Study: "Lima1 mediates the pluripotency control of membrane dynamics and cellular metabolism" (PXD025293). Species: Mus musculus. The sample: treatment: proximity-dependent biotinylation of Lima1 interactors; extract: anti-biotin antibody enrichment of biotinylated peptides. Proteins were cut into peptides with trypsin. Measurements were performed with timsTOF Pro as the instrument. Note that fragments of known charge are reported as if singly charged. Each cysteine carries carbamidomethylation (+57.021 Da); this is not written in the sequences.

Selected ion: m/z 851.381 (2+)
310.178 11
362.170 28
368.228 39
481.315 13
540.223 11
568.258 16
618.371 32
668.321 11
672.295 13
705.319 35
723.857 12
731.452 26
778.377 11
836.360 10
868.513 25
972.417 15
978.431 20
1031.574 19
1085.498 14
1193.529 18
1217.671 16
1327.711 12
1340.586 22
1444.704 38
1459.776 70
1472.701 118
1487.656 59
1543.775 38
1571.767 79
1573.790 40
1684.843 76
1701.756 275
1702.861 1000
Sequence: VDFFSQCLHEEYK 0.90
Formula: C77H108N18O24S
Backbone bonds with an ion: 7 of 12
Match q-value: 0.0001
From protein: Very-long-chain 3-oxoacyl-CoA reductase (Hsd17b12, O70503)
Taxon: Mus musculus
Observed mass: 1700.747 Da
Peptide ends: one end was not made by the enzyme
Labelled peaks:
ion	m/z
p	1701.756
y11	1487.656
y5	705.319
b3	362.170
y10	1340.586
y7	978.431
y9	1193.529
y4	568.258
y2	310.178